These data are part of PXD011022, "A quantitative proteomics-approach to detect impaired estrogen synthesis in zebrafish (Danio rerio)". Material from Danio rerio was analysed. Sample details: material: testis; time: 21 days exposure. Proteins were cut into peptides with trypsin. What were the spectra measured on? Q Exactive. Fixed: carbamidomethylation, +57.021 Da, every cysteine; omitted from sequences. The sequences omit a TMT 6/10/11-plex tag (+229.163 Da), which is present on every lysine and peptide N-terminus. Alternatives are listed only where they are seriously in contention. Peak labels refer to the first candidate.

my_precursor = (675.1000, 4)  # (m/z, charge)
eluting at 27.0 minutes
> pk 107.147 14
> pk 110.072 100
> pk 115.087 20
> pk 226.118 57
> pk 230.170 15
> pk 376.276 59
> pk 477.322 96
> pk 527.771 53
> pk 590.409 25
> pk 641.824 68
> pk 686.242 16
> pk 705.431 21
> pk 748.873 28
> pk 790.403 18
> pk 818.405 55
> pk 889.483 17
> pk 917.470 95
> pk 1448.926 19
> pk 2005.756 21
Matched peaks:
y1 +K 376.276
y2 +T 477.322
y3 +L 590.409
y4 +D 705.431
b6 818.405
b7 +V 917.470
b8++ +H 527.771
b10++ +VE 641.824
b12++ +VD 748.873
a7 889.483
PQ internal 226.118
immonium H 110.072
whole tag 230.170
Potential peptides:
- GQMSGQVHVEVDAAPQEDLTK: good
Modified residues: only the fixed ones; Error: -5.0 ppm; Bond coverage: 9 of 20; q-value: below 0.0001; Species: Danio rerio